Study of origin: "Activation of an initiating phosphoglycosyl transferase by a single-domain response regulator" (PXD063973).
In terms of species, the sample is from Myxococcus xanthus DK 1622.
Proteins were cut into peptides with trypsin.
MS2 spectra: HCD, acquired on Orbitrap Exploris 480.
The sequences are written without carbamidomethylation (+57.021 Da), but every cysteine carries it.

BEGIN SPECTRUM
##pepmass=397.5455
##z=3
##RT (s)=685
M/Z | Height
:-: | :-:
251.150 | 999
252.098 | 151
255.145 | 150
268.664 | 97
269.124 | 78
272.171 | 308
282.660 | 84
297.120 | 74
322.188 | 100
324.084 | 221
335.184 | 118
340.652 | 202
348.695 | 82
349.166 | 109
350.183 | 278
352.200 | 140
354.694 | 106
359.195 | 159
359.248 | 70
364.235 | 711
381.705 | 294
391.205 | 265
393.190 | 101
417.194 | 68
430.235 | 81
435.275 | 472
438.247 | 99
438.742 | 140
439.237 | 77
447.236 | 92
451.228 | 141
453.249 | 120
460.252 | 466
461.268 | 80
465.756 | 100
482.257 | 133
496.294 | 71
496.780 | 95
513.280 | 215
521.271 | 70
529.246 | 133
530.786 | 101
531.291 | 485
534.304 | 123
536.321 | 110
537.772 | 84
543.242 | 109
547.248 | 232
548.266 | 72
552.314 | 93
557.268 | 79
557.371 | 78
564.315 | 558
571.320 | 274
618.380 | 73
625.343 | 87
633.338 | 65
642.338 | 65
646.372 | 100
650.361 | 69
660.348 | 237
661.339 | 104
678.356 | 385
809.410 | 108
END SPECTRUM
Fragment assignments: 255.145 [y2-NH3]; 272.171 [y2]; 451.228 [b9-H2O^2+]; 460.252 [y4]; 513.280 [y5-H2O]; 529.246 [b5-H2O]; 531.291 [y5]; 547.248 [b5]; 642.338 [b6-H2O]; 660.348 [b6]
Top hit: KMAESLATSPR - 0.90
Precursor error: +1.8 ppm | Intensity explained: 22% | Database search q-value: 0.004